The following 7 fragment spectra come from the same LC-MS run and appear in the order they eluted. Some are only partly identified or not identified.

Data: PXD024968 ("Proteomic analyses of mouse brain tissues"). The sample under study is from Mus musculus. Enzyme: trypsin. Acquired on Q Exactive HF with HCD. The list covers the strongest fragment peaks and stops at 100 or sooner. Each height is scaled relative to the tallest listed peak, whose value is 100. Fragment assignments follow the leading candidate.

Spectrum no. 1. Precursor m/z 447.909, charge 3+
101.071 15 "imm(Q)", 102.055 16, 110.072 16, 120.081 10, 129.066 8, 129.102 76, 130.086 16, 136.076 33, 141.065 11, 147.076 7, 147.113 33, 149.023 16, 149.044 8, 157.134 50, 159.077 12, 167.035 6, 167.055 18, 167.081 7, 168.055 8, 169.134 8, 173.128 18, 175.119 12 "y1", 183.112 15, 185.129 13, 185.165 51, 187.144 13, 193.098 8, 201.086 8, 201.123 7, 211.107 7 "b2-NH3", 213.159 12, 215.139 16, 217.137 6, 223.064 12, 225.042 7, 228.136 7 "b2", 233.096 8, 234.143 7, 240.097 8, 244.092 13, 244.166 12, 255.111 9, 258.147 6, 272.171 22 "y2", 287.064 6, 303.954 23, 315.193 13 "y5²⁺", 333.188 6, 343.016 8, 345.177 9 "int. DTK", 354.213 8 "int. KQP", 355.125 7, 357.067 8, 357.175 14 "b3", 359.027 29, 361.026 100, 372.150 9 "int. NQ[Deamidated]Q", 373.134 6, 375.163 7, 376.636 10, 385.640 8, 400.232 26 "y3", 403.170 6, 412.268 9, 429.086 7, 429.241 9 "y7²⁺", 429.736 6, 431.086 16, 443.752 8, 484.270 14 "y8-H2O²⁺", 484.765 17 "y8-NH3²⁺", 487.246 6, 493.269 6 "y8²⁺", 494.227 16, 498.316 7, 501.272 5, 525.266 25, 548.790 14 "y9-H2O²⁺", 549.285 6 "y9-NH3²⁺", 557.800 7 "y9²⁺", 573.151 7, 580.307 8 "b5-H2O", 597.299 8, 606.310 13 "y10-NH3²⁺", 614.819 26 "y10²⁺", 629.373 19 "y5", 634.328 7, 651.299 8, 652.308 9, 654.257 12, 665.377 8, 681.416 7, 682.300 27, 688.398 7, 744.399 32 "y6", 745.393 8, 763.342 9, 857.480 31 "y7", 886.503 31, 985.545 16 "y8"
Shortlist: {"INQ[Deamidated]QLDTKQPR": 0.95}
Chemical formula: C56H96N18O20
Monoisotopic mass: 1340.7048 Da
Matched intensity: 25%
Measured neutral mass: 1340.705 Da

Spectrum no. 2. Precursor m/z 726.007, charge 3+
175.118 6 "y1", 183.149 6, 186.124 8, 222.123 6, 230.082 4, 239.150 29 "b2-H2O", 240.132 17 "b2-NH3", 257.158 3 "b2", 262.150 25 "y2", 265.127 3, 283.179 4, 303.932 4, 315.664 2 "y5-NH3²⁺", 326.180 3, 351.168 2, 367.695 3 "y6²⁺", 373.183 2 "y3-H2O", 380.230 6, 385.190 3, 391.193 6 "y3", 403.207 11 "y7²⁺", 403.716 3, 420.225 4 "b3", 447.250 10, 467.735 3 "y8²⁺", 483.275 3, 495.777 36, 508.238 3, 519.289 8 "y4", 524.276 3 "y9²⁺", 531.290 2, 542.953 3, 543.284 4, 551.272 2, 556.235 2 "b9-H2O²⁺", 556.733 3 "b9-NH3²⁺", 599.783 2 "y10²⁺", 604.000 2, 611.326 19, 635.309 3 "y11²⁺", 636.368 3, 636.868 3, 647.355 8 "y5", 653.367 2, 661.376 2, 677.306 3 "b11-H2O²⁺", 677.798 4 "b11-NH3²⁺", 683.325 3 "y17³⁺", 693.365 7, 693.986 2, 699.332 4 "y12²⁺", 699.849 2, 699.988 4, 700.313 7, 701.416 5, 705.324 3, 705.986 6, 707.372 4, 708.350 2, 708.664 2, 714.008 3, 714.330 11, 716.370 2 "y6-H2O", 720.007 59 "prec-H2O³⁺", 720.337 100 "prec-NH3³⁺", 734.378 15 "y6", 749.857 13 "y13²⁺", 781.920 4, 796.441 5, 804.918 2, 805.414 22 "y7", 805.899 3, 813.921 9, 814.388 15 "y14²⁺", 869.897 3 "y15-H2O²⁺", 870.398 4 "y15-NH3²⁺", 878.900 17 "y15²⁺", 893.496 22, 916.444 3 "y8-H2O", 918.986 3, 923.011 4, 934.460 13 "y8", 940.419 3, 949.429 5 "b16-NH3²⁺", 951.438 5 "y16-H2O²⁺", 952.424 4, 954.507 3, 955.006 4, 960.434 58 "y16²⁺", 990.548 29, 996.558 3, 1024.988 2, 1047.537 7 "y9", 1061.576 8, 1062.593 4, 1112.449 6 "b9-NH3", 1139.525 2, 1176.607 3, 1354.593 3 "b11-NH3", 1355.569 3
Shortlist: {"QKYEETQAELEASQKESR plus a sodium ion in place of a proton (+21.982 Da), site not determined": 0.90}
Measured neutral mass: 2174.999 Da

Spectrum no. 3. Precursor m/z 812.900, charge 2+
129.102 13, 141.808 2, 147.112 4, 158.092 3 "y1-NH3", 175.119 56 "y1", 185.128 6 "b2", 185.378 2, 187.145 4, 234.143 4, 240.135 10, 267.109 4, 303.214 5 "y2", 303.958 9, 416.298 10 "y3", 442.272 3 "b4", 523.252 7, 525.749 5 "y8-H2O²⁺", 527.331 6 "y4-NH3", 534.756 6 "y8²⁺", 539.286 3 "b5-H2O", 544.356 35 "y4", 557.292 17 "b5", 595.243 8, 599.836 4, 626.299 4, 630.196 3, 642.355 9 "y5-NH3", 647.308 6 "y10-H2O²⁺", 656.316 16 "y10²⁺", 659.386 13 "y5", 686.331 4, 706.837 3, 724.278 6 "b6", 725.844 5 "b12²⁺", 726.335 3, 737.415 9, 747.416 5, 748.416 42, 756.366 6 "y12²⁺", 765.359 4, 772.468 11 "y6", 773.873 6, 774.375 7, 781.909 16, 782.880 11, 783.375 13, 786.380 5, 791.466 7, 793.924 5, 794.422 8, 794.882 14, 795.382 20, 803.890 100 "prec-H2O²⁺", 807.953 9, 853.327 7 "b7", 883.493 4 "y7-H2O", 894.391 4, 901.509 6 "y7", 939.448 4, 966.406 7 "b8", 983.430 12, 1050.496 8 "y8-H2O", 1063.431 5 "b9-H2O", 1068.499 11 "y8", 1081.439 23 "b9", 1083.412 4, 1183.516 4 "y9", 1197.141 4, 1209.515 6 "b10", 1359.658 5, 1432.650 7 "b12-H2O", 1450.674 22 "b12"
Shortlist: {"IAEKDEEIDQLKR with a potassium ion in place of a proton (+37.956 Da); the site is not settled": 0.90}
Measured neutral mass: 1623.785 Da

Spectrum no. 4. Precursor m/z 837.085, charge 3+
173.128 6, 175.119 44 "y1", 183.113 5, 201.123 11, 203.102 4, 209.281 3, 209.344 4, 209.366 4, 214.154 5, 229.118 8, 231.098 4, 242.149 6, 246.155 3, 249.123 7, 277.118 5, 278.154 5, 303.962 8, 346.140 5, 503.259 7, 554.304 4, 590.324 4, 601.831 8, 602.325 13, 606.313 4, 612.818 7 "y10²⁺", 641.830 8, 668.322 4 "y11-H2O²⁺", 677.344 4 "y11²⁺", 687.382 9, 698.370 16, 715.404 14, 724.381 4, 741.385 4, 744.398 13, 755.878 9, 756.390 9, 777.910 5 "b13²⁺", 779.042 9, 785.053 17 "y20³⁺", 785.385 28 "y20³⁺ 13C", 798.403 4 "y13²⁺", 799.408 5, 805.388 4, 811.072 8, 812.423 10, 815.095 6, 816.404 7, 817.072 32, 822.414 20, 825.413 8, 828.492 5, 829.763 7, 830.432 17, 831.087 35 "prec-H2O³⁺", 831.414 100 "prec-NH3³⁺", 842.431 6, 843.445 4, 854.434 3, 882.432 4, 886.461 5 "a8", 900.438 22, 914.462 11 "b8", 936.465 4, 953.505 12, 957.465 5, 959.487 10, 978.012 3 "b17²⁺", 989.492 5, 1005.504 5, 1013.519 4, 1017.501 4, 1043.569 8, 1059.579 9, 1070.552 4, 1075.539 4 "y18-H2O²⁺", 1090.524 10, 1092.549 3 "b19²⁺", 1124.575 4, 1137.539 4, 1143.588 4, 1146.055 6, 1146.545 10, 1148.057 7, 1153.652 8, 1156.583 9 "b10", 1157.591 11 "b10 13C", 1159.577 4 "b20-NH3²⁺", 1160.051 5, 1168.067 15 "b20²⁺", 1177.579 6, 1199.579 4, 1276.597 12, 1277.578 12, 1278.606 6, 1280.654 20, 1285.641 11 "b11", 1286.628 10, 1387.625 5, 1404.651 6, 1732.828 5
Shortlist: {"RANLMQAEIEELRASLEQTER and a sodium ion in place of a proton (+21.982 Da), position not fixed by the fragments": 0.35, "another sequence or form": 0.65}
Measured neutral mass: 2508.233 Da

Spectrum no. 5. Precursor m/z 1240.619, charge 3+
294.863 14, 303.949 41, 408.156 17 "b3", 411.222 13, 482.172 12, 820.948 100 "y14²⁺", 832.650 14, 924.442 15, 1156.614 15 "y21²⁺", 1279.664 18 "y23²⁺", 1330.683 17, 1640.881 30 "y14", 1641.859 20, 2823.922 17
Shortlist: {"FMEYEMDLTFVGVVGMLDPPRKEVTGSIQLC[Carbamidomethyl]R via the M+2 peak": 0.60, "another sequence or form": 0.40}
Measured neutral mass: 3718.835 Da (M+2 peak)

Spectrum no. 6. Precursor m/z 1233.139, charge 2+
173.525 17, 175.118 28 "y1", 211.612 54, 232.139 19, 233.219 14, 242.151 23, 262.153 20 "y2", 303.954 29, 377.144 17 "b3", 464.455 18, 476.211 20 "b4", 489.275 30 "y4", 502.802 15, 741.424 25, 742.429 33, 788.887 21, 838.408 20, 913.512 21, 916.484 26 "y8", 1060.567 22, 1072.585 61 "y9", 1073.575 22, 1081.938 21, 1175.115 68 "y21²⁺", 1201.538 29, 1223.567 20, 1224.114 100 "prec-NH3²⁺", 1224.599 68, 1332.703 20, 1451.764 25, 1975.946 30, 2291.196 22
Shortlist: {"DFNVGGYIQAVLDRNLAENISR via the M+1 peak": 0.90}
Chemical formula: C107H170N32O35
Monoisotopic mass: 2463.2506 Da
Matched intensity: 39%
Measured neutral mass: 2464.263 Da (M+1 peak)

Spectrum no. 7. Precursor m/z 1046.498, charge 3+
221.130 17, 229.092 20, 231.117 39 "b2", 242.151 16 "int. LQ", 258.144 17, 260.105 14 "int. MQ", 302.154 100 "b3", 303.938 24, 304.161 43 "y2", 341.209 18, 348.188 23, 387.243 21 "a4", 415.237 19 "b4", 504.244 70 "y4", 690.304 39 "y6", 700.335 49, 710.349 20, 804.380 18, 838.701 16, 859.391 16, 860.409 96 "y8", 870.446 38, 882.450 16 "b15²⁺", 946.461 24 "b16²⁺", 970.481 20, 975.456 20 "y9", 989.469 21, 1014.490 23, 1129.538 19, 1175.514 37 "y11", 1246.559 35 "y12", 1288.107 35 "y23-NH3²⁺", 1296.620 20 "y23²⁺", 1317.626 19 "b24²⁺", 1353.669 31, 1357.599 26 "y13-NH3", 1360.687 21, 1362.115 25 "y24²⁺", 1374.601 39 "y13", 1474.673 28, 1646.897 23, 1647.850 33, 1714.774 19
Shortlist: {"MVALMQEKNDLQLQVQAEADGLADAEER plus a sodium ion in place of a proton (+21.982 Da), site not determined": 0.40, "another sequence or form": 0.60}
Measured neutral mass: 3136.472 Da